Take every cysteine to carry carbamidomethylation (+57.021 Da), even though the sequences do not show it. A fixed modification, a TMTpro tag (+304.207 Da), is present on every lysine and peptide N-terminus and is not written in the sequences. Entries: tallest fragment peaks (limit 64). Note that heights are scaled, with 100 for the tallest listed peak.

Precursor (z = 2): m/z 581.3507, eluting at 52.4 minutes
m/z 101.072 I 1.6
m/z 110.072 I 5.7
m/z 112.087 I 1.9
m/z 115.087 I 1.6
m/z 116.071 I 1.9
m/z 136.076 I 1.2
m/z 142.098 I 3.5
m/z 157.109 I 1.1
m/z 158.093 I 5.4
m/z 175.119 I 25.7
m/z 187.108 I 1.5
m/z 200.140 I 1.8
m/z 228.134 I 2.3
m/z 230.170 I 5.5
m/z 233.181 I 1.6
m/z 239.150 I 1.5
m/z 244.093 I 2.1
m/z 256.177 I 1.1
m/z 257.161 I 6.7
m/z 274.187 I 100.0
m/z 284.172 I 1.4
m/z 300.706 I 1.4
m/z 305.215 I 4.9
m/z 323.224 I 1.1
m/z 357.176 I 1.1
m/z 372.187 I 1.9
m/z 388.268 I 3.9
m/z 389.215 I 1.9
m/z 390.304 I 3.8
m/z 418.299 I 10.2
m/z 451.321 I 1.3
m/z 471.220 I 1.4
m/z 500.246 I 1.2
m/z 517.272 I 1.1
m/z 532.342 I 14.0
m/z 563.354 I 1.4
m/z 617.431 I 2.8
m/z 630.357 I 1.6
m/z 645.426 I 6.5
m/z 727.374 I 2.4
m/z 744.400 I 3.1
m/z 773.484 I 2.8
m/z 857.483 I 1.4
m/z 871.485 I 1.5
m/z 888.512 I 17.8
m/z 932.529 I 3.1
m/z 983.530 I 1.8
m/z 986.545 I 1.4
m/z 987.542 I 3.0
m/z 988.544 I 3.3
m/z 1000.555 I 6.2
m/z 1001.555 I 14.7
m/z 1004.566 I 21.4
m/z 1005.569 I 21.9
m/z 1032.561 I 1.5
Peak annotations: {"y1 +R": 175.119, "y2 +V": 274.187, "y3 +D": 389.215, "y4 +Q": 517.272, "y5 +I": 630.357, "y6 +N": 744.400, "b1 +L": 418.299, "b2 +N": 532.342, "b3 +I": 645.426, "b4 +Q": 773.484, "b5 +D": 888.512, "y1-18": 157.109, "y1-17": 158.093, "y2-18": 256.177, "y2-17": 257.161, "y3-17": 372.187, "y4-17": 500.246, "y6-17": 727.374, "b5-17": 871.485, "a1": 390.304, "a3": 617.431, "internal-NI-28": 200.140, "internal-NI": 228.134, "internal-QD": 244.093, "internal-IQD": 357.176, "internal-NIQD": 471.220, "immonium Q": 101.072, "immonium R-17": 112.087, "tag ion": 305.215}
Proposed sequence: LNIQDVR
Confidence in the match: near certain, 99%
Formula: C44[13C]7H89N13[15N]2O15
Calculated mass: 1160.6838 Da
Error: +2.6 ppm
Share of listed intensity explained: 67%
Bonds covered: 6 of 6
Protein match: WD repeat-containing protein 89 (WDR89, Q96FK6)
Residues: 258-264
Precursor neutral mass: 1160.687 Da
Residues the ladder does not order: none

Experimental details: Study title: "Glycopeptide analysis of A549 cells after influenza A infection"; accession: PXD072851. Sample conditions: organism: Homo sapiens; influenza A virus; strain: A549; material: cells; fraction: F13. For digestion, trypsin was used. Fragmentation type: HCD.